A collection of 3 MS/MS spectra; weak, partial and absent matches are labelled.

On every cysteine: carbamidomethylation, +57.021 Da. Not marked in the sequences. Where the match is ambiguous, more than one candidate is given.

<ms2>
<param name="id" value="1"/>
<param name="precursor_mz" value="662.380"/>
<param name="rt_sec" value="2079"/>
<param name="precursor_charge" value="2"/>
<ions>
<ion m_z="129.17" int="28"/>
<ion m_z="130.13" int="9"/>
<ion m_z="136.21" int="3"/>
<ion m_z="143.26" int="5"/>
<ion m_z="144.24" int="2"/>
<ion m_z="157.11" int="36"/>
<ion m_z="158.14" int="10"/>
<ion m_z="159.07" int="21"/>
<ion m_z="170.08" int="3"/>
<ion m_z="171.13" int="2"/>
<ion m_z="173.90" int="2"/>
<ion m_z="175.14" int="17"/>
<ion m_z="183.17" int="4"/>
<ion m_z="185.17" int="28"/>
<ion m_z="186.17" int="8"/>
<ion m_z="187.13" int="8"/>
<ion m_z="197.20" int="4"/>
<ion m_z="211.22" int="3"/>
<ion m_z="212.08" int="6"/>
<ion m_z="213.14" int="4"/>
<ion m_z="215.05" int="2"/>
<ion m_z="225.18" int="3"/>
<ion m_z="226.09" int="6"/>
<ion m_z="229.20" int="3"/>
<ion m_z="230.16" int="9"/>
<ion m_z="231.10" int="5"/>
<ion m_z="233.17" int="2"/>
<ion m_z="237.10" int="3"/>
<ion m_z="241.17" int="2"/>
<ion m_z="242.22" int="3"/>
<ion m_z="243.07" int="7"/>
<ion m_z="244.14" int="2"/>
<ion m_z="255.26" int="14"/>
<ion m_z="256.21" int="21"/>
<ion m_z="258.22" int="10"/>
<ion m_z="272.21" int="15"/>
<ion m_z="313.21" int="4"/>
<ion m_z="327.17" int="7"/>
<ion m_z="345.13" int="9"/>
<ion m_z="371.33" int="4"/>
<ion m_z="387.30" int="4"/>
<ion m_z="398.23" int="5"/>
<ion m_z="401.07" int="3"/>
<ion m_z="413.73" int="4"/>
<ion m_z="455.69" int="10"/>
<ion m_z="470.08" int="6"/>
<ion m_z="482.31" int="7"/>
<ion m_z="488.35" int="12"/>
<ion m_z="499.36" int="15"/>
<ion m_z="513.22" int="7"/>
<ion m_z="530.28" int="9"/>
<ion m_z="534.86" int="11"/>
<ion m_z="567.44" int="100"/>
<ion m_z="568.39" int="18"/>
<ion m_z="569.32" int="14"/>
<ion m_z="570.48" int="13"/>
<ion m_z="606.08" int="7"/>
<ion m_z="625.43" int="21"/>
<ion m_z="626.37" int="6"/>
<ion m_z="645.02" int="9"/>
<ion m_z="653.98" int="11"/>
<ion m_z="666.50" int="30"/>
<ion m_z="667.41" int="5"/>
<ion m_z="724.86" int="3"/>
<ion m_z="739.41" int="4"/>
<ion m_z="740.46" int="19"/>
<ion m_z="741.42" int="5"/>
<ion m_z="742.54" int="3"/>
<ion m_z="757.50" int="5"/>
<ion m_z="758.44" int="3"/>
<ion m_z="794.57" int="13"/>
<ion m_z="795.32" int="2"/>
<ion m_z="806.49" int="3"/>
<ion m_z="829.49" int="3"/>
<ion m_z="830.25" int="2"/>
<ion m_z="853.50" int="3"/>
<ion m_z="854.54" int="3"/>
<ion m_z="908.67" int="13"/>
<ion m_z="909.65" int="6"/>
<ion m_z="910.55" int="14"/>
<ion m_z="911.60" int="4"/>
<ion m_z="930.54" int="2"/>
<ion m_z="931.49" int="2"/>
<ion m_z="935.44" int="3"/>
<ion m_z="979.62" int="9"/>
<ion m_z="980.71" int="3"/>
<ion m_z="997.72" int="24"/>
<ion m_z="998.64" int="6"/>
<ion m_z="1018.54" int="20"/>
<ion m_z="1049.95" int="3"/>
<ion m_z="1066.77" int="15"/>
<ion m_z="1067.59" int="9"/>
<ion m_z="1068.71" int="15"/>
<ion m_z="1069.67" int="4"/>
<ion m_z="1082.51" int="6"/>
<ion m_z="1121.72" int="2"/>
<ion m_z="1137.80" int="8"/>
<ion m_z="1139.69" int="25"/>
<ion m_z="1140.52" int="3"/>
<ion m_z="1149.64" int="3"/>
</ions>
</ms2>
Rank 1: WASANKVPVVPR (99%)
Mods: none | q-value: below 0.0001 | Protein: Glycolate oxidase FAD-linked subunit (MSMEI_4909, I7FRG0)
Matched peaks:
157.11	y1-18
175.14	y1
230.16	a2
241.17	b2-17
255.26	y2-17
258.22	b2
272.21	y2
327.17	b3-18
345.13	b3
371.33	y3
398.23	b4-18
513.22	b5-17
530.28	b5
567.44	y5
568.39	y5 13C
666.50	y6
667.41	y6 13C
739.41	b7-18
740.46	b7-17
741.42	b7-17 13C
757.50	b7
758.44	b7 13C
794.57	y7
854.54	b8
908.67	y8
909.65	y8 13C
979.62	y9
980.71	y9 13C
1066.77	y10
1067.59	y10 13C
1121.72	a11
1137.80	y11
1149.64	b11

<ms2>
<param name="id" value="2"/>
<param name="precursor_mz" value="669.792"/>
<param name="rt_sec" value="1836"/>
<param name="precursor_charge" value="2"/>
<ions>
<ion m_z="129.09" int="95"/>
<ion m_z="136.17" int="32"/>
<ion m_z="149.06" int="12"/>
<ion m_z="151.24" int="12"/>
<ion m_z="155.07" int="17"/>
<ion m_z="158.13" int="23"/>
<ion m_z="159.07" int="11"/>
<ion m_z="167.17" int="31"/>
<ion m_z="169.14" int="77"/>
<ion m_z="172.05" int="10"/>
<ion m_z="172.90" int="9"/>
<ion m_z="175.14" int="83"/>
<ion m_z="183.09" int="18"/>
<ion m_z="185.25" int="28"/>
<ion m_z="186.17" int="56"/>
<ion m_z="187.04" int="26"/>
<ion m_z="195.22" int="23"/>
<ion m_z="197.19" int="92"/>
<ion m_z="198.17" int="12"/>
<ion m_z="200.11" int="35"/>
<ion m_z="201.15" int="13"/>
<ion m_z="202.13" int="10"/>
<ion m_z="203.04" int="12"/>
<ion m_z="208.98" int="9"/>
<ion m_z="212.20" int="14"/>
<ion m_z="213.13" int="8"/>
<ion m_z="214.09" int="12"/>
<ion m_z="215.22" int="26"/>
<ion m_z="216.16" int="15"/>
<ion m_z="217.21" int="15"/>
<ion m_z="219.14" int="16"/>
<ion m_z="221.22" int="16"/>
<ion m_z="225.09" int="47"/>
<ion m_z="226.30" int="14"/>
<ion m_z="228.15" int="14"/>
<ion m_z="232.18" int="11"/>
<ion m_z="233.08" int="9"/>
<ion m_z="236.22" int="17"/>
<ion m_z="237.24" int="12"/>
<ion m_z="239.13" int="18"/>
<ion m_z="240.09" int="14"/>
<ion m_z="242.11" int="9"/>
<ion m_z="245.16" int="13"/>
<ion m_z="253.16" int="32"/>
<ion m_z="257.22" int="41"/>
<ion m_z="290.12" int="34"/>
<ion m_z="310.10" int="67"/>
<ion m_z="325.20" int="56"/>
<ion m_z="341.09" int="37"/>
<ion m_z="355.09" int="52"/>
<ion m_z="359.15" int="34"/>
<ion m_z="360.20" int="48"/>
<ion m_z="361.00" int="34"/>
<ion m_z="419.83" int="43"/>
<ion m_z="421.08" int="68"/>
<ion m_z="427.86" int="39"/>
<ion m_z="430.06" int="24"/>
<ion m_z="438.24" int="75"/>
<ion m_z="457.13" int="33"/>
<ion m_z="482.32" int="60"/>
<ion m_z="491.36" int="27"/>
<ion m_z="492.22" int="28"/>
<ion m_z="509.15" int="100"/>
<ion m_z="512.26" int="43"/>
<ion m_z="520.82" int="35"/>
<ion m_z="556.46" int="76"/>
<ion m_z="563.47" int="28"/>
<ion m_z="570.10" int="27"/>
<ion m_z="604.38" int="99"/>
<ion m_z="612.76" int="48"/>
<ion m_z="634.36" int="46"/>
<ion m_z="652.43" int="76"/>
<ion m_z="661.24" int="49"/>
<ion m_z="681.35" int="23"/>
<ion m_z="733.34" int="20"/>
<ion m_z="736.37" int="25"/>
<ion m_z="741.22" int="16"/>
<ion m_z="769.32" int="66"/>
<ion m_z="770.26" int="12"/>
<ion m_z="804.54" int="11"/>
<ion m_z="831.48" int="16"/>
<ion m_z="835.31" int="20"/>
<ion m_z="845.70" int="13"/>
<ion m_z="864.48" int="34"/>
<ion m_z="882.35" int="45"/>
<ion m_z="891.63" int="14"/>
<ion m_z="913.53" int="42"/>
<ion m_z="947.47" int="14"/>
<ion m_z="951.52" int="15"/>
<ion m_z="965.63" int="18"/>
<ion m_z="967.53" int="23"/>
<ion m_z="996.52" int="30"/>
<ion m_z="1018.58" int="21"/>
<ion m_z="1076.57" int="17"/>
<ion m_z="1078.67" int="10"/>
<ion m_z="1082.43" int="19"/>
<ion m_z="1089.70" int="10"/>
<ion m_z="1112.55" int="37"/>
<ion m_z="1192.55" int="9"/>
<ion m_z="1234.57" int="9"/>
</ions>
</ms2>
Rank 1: NAAAM(ox)MVAASDDR (80%); NAAAMM(ox)VAASDDR (15%)
Protein: Glycolate oxidase FAD-linked subunit (MSMEI_4909, I7FRG0)
Matched peaks (top candidate):
158.13	a2 or y1-17
169.14	b2-17
175.14	y1
186.17	b2
239.13	b3-18
257.22	b3
290.12	y2
492.22	y4
563.47	y5
612.76	y12^2
634.36	y6
661.24	precursor-18^2
733.34	y7
864.48	y8
1082.43	y10

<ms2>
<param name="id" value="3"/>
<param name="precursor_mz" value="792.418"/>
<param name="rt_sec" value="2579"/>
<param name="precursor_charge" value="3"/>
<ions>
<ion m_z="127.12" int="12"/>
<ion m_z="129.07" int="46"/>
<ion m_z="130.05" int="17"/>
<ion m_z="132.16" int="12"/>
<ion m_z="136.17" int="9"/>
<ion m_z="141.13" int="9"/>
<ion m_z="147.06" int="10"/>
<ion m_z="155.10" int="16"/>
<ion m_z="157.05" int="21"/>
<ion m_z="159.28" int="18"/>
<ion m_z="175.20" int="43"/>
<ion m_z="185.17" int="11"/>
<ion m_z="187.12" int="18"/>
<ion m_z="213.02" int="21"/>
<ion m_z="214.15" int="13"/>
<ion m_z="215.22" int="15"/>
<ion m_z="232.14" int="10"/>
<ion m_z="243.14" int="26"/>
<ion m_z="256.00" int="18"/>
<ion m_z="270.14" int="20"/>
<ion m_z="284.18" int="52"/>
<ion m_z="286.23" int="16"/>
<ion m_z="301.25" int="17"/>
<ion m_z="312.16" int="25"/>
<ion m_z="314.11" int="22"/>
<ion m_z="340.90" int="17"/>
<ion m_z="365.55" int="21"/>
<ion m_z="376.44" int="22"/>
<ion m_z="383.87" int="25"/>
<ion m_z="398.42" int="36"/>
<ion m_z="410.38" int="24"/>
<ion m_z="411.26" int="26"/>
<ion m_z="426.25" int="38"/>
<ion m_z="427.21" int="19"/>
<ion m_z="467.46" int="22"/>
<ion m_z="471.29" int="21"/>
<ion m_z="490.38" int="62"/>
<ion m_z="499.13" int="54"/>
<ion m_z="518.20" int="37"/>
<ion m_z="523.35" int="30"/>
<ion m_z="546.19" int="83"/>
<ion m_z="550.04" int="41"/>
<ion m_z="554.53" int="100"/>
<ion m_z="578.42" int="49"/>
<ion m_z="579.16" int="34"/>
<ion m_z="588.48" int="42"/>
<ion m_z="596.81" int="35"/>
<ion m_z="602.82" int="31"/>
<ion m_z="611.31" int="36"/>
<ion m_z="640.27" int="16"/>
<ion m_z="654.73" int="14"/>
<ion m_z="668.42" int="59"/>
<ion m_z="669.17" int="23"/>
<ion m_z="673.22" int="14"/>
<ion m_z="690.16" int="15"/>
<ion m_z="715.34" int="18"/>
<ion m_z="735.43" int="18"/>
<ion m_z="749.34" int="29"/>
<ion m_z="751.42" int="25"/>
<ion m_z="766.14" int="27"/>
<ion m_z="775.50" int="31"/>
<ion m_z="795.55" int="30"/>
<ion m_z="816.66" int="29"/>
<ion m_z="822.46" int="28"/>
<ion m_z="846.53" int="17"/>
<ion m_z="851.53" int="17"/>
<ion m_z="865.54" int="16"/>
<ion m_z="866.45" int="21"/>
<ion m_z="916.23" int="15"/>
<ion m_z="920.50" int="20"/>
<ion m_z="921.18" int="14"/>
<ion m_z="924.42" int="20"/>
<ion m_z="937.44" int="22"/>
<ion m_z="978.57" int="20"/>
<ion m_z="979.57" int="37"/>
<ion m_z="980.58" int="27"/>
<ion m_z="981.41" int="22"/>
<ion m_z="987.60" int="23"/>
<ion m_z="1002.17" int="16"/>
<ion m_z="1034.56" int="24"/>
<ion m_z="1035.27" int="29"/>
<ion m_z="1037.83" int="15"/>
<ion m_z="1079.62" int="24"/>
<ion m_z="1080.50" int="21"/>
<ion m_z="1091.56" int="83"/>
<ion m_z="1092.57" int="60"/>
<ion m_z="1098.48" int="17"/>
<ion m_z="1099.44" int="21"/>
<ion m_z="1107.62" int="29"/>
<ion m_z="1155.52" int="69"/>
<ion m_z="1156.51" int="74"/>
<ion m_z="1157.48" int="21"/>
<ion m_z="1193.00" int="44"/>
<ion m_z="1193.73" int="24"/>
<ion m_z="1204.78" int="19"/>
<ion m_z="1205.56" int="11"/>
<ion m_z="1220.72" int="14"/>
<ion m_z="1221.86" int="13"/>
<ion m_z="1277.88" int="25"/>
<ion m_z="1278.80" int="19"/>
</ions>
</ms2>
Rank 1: LKRPWLANQIGPDAM(ox)ELNHR (99%)
Mods: oxidation on M15 | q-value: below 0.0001 | Protein: Glycolate oxidase FAD-linked subunit (MSMEI_4909, I7FRG0)
Matched peaks:
159.28	W immonium
175.20	y1
312.16	y2
398.42	b3
426.25	y3
490.38	b8^2
550.04	y9^2
554.53	b9^2
578.42	y10^2
611.31	b10^2
668.42	y5
865.54	b7
979.57	b8
980.58	b8 13C
1098.48	y9
1107.62	b9
1155.52	y10
1220.72	b10
1221.86	b10 13C
1277.88	b11
1278.80	b11 13C

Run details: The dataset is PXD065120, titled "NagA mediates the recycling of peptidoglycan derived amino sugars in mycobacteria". Sampled organism(s): Mycolicibacterium smegmatis. Digestion was done with trypsin. Recorded on Orbitrap Fusion. MS2 resolution: low (0.5 m/z tolerance).